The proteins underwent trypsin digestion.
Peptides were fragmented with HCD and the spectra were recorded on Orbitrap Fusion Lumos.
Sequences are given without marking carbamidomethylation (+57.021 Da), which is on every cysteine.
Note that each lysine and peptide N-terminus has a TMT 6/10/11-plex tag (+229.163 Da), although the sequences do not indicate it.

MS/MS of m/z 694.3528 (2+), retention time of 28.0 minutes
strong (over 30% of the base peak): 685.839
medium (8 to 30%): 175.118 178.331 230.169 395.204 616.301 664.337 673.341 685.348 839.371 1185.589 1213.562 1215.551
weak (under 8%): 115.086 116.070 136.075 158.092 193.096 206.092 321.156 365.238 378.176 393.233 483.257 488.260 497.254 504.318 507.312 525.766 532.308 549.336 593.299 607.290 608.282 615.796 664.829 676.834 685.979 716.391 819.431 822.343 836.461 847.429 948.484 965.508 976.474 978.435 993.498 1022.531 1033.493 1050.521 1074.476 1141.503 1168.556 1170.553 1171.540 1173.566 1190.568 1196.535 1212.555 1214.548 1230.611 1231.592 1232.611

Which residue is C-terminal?
Arginine (R).

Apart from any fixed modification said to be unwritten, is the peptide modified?
No, none to report.

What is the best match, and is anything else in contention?
* YRPSMEGYR 99%

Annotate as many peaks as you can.
136.075 → Y immonium
158.092 → y1-NH3
175.118 → y1
230.169 → intact tag
321.156 → y2-NH3
365.238 → a1
378.176 → y3-NH3
393.233 → b1
395.204 → y3
497.254 → b6 2+
525.766 → b7 2+
532.308 → b2-NH3
549.336 → b2
607.290 → b8 2+
685.348 → precursor-H2O 2+
685.839 → precursor-NH3 2+
716.391 → b4-NH3
822.343 → y7-NH3
839.371 → y7
847.429 → b5-NH3
965.508 → a6
976.474 → b6-NH3
978.435 → y8-NH3
993.498 → b6
1022.531 → a7
1033.493 → b7-NH3
1050.521 → b7

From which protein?
Catenin delta-1 (CTNND1, O60716), residues 241 to 249.

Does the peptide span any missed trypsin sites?
The peptide contains none.

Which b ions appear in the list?
b1, b2, b6, b7 and b8.